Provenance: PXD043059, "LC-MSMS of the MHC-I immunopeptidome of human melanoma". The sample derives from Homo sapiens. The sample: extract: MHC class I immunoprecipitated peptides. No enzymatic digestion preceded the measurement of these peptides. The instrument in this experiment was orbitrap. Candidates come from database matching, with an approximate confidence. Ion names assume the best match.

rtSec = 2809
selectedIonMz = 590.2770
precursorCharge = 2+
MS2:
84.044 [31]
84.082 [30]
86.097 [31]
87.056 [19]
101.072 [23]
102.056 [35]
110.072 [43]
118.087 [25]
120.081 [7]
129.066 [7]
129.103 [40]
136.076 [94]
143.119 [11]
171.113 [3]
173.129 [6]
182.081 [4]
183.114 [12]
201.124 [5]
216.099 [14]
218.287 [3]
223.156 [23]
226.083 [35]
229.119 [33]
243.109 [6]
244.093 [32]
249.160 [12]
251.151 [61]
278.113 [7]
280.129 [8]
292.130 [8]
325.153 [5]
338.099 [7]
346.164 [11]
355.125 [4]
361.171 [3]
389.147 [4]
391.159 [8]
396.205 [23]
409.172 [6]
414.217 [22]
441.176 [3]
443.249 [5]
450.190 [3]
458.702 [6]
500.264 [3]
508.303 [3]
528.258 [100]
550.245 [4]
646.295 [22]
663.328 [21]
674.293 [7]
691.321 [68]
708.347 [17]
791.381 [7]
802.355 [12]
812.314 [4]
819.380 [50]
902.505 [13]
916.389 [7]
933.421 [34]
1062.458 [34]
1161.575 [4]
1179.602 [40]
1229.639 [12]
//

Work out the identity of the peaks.
| m/z | ion |
|---|---|
| 118.09 | y1+ +V |
| 361.17 | y3+ +NE |
| 251.15 | b2+ +HL |
| 414.22 | b3+ +Y |
| 528.26 | b4+ +N |
| 691.32 | b5+ +Y |
| 346.16 | b5++ |
| 819.38 | b6+ +Q |
| 933.42 | b7+ +N |
| 1062.46 | b8+ +E |
| 229.12 | y2-H2O+ |
| 396.21 | b3-H2O+ |
| 674.29 | b5-NH3+ |
| 802.36 | b6-NH3+ |
| 916.39 | b7-NH3+ |
| 458.70 | b7-NH3++ |
| 223.16 | a2+ |
| 500.26 | a4+ |
| 663.33 | a5+ |
| 791.38 | a6+ |
| 216.10 | internal-NE-CO |
| 226.08 | internal-NE-H2O |
| 243.11 | internal-QN |
| 244.09 | internal-NE |
| 278.11 | internal-YN |
| 292.13 | internal-YQ |
| 441.18 | internal-YNY |
| 84.04 | imm. E-H2O |
| 86.10 | imm. L/I |
| 87.06 | imm. N |
| 101.07 | imm. Q |
| 102.06 | imm. E |
| 110.07 | imm. H |
| 136.08 | imm. Y |

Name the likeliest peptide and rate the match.
HLYNYQNEV [very strong, 99%]

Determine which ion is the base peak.
That peak, m/z 528.258, is b4+: the first 4 residues (HLYN), charge 1+.

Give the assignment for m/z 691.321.
The peak at m/z 691.321 comes from b5+, that is, the first 5 residues (HLYNY), charge 1+.

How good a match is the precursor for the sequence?
Calc. m/z 590.2751, error +3.2 ppm.

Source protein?
Ligand of Numb protein X 2 (LNX2, Q8N448), residues 36 to 44.